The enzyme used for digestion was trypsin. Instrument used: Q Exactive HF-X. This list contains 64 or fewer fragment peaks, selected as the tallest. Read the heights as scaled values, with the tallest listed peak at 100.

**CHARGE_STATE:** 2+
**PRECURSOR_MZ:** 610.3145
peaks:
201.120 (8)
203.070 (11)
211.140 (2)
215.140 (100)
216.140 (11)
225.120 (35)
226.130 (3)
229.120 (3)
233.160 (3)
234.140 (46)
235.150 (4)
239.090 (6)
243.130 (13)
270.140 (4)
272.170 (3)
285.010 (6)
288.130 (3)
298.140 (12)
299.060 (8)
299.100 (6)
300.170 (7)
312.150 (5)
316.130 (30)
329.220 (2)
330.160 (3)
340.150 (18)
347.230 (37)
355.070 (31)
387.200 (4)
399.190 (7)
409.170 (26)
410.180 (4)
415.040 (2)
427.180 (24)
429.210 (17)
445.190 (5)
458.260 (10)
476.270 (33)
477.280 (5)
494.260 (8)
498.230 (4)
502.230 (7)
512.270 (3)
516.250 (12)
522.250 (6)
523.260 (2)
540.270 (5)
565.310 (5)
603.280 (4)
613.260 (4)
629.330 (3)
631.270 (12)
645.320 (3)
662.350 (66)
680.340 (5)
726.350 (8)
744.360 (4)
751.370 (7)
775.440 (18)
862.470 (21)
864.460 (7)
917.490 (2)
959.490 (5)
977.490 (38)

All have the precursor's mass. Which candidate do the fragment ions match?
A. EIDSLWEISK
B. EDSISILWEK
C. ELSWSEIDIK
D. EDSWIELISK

Answer: A, EIDSLWEISK.

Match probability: 0.99
Peak identities: a2 215.140 | y5 662.350 | y8 977.490 | y3 347.230 | b2-H2O 225.120 | y4 476.270 | internal WE 316.130 | b4-H2O 427.180 | y7 862.470 | y6 775.440 | b3-H2O 340.150 | internal LWE 429.210 | b2 243.130 | y4-H2O 458.260 | b6-H2O 726.350 | internal LW 300.170 | internal DSLW 502.230 | b5-H2O 540.270 | b4 445.190 | y8-H2O 959.490 | internal SLW 387.200 | b6 744.360 | internal ID 229.120 | y5-NH3 645.320 | a3 330.160 | y3-H2O 329.220